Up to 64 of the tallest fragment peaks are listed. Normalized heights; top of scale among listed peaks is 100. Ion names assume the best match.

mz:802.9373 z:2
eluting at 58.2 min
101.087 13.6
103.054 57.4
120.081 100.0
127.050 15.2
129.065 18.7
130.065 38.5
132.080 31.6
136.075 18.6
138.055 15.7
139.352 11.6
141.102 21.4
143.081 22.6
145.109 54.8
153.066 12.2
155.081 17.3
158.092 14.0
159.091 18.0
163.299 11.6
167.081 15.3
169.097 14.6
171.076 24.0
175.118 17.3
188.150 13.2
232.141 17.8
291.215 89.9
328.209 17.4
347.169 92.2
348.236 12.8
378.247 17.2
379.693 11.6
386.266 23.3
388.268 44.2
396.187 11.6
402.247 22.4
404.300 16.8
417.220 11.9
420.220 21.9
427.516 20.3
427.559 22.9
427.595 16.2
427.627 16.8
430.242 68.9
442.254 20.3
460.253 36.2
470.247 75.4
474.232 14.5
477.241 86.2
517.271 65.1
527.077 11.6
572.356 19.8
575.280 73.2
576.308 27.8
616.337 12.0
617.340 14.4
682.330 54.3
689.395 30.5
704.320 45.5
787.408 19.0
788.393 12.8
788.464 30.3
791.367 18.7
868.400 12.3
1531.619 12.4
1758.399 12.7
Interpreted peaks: tag ion (145.109) | y1-NH3 (158.092) | y1 (175.118) | b1 (232.141) | b2 (347.169) | y4 (420.220) | b3 (460.253) | y5 (477.241) | b4 (575.280) | y6 (576.308) | y7 (689.395) | b5 (704.320) | y8 (788.464)
Best hit: (+144.10)-SDIDEIVLVGGSTR (0.99)
PTMs: an iTRAQ 4-plex tag on the N-terminus
Elemental formula: C65[13C]3H117N18[15N]O25
Calculated monoisotopic mass: 1603.8539 Da
Precursor error: +3.8 ppm
Taxon: Homo sapiens
Order taken from the database: G11-T13

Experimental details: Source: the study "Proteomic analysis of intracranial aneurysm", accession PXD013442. Sample source (organism): Homo sapiens. The study examines the proteomic basis of intracranial aneurysm formation, rupture and subsequent cerebral vasospasm. Pooled brain vessel tissue and serum from three patient subgroups with intracranial aneurysm and a control group without cerebrovascular disorder were compared by iTRAQ labelling, with each run holding all four groups. Sample conditions: material: brain vessel tissue; groups in itraq mix: control and three intracranial aneurysm subgroups (pooled). Protease used: trypsin. How were the spectra acquired? On LTQ Orbitrap, using HCD.